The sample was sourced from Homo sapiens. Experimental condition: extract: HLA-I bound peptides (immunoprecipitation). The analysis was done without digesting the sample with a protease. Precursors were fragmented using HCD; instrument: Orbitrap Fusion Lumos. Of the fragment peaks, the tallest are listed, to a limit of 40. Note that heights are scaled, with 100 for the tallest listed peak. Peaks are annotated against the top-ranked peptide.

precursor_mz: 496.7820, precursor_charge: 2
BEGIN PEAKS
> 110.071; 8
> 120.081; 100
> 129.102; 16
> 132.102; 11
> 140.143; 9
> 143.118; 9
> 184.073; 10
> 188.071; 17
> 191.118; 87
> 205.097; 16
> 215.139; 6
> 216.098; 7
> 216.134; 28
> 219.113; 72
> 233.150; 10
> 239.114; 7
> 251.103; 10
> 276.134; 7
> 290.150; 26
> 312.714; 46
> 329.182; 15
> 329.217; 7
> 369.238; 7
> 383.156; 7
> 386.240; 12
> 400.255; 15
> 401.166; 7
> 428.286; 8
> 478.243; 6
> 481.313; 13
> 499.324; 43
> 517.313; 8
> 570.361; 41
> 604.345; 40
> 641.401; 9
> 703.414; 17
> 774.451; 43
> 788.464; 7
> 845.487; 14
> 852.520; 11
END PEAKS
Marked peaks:
120.081	imm F
191.118	a2
205.097	y1
216.134	internal SK
219.113	b2
276.134	y2
290.150	b3
329.182	internal AAVS
329.217	internal SKI
386.240	internal AVSK
400.255	internal SKIA
428.286	internal VSKI
517.313	y4
604.345	b6
703.414	y6
774.451	y7
788.464	b8
845.487	y8
Plausible peptides:
#1 FAAVSKIAW (secure, 99%)
Mods: none | Molecular formula: C49H73N11O11 | Monoisotopic mass: 991.5491 Da | Precursor mass error: +0.3 ppm | Matched intensity: 63% | Backbone bonds with an ion: 7 of 8 | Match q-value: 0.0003 | From protein: Carboxypeptidase B2 (CPB2, Q96IY4) | Taxon: Homo sapiens | Observed mass: 991.549 Da | Residues the ladder does not order: V4-S5